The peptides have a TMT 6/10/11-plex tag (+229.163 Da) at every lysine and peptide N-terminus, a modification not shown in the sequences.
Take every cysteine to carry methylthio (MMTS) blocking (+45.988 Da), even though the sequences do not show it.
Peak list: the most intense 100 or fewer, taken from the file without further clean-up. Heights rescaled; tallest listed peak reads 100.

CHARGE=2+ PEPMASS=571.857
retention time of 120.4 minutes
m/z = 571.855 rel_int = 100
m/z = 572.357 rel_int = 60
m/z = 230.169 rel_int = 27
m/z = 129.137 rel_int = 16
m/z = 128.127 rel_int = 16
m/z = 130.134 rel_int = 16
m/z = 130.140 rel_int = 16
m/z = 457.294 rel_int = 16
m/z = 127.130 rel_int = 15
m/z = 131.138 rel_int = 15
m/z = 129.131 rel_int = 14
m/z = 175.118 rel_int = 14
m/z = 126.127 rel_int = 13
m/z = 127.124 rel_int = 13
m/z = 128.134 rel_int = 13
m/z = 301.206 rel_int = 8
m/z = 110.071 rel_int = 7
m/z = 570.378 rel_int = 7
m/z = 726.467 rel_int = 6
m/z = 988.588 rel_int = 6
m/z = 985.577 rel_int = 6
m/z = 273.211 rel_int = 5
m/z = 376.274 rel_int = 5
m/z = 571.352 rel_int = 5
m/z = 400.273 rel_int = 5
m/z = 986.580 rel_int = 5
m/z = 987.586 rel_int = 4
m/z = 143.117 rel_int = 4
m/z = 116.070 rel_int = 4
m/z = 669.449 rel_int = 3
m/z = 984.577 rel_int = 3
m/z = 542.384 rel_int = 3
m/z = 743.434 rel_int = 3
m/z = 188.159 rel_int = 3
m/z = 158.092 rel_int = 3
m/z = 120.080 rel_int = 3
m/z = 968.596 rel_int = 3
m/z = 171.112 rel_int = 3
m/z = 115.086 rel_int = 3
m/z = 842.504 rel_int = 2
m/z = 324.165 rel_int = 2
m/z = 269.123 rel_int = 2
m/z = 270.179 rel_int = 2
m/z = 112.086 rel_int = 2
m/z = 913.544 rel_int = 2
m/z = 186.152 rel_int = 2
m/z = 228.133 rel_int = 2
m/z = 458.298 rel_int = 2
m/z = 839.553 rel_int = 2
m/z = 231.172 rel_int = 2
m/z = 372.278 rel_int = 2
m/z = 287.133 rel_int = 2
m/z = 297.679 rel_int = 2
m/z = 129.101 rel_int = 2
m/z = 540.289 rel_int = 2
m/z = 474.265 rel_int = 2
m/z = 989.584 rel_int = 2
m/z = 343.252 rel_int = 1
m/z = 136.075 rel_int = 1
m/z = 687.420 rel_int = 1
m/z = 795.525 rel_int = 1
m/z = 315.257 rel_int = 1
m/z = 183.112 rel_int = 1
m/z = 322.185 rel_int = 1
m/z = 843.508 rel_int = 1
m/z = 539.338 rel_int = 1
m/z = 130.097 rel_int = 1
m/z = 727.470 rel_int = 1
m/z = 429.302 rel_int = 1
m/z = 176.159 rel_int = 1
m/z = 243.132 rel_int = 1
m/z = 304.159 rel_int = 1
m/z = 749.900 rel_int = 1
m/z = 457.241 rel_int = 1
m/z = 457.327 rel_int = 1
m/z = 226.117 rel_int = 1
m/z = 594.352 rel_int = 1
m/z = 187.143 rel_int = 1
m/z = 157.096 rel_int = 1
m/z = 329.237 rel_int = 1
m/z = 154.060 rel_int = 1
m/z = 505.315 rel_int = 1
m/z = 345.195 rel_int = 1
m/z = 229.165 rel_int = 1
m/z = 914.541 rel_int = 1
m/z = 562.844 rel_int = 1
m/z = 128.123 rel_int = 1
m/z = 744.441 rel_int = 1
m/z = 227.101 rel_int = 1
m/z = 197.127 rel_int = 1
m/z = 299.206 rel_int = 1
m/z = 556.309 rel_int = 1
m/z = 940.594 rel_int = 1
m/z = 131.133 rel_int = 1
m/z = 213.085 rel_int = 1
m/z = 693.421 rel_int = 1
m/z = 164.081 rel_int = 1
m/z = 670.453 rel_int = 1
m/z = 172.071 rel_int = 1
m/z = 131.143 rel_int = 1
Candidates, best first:
1. AVGIVGIER (confidence 99%)
Modified residues: only the fixed ones
Elemental formula: C48[13C]4H92N13[15N]O14
Calculated monoisotopic mass: 1141.7022 Da
Share of listed intensity explained: 79%
Bonds covered: 7 of 8
Precursor neutral mass: 1141.699 Da
Stretches of unproven order: I4-V5
Marked peaks:
175.12 y1+
304.16 y2+
474.27 y4+
743.43 y7+
842.50 y8+
301.21 b1+
400.27 b2+
457.29 b3+
669.45 b5+
726.47 b6+
839.55 b7+
968.60 b8+
158.09 y1-NH3+
287.13 y2-NH3+
457.24 y4-NH3+
556.31 y5-NH3+
273.21 a1+
372.28 a2+
429.30 a3+
940.59 a8+
571.86 p++
270.18 internal-VGI
112.09 imm R-NH3
230.17 whole tag
126.13 reporter
127.12 reporter
127.13 reporter
128.12 reporter
128.13 reporter
128.13 reporter
129.13 reporter
129.14 reporter
130.13 reporter
130.14 reporter
131.13 reporter
131.14 reporter
131.14 reporter
231.17 whole tag iso1
458.30 b3+ iso1
572.36 p++ iso1
670.45 b5+ iso1
727.47 b6+ iso1
744.44 y7+ iso1
843.51 y8+ iso1

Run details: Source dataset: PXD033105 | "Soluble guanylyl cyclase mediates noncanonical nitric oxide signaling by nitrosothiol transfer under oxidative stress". Species in the dataset: Mus musculus and Rattus norvegicus. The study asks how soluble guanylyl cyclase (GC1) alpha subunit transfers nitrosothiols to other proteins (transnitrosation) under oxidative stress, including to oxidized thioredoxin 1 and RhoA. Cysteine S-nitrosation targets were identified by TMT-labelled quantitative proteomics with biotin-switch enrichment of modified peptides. The proteins had been digested by trypsin. Instrument = Q Exactive HF.